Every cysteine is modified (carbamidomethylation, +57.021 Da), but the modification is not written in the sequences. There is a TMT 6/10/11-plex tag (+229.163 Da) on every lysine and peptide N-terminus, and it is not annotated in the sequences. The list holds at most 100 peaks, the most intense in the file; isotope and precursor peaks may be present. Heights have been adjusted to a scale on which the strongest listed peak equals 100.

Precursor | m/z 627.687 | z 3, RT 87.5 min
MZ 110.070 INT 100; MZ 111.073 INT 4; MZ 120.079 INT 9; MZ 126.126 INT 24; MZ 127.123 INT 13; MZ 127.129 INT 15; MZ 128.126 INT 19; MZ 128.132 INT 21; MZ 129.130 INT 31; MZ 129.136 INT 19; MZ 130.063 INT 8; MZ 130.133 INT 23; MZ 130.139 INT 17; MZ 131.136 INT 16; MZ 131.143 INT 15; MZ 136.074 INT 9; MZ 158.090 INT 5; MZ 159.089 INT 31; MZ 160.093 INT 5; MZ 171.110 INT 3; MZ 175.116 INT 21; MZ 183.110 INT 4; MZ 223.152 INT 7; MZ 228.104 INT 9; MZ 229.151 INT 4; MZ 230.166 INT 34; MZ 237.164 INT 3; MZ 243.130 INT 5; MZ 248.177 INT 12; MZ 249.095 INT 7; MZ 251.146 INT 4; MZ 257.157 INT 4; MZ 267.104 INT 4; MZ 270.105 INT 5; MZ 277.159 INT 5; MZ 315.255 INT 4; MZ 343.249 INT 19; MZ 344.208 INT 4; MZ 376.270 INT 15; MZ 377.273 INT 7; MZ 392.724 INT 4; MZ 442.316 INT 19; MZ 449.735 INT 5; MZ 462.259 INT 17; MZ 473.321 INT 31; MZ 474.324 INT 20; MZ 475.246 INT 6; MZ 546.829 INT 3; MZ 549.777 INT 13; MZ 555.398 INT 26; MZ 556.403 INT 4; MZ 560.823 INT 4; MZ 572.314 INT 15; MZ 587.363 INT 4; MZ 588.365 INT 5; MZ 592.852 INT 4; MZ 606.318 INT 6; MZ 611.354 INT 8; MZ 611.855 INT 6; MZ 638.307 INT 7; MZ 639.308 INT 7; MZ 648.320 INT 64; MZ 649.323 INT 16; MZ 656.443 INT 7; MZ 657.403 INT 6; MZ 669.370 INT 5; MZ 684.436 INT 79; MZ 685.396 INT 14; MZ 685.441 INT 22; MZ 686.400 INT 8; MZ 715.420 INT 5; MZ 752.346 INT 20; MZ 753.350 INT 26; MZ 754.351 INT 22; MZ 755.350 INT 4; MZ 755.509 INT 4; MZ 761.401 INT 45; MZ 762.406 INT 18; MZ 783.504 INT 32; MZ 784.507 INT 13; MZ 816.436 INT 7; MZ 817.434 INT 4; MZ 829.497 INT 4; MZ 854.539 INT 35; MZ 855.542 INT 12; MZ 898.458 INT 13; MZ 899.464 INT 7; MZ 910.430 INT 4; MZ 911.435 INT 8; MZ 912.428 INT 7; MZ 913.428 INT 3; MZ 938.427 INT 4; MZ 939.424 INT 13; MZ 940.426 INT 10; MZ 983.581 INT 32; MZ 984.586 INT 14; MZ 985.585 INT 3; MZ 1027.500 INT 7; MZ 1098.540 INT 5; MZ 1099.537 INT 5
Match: LVLEVAQ(+0.98)HLGESTVR (prob. 0.99)
Formula: C80[13C]4H142N21[15N]O26; Matched intensity: 68%; Protein's organism: Mus musculus; Residues the ladder does not order: G10-E11, S12-V14
Explained peaks:
H immonium 110.070
H immonium M+1 111.073
tag reporter 126.126
tag reporter 127.123
tag reporter 127.129
tag reporter 128.126
tag reporter 128.132
tag reporter 129.130
tag reporter 129.136
tag reporter 130.133
tag reporter 130.139
tag reporter 131.136
tag reporter 131.143
y1-NH3 158.090
int VA 171.110
y1 175.116
int HL-CO 223.152
whole tag 230.166
int LE 243.130
int HL 251.146
y2-NH3 257.157
int Q(+0.98)H 267.104
a1 315.255
b1 343.249
b2 442.316
y8++ 449.735
y4 462.259
y10++ 549.777
b3 555.398
b3 M+1 556.403
b8++ 560.823
y6 648.320
y6 M+1 649.323
a4 656.443
b4 684.436
b4 M+1 685.441
a5 755.509
y7 761.401
y7 M+1 762.406
b5 783.504
b5 M+1 784.507
b6 854.539
b6 M+1 855.542
y8 898.458
y8 M+1 899.464
b7 983.581
b7 M+1 984.586
b7 M+2 985.585
y9 1027.500
y10 1098.540
y10 M+1 1099.537

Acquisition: The sample was obtained from Mus musculus. Sample conditions: run type: fraction series; material: striatum; mixed conditions: vehicle + L-dopa and sitagliptin + L-dopa; fraction: fraction 05. The sample was digested using trypsin. Tandem mass spectra were obtained on Orbitrap Exploris 240 by means of HCD fragmentation.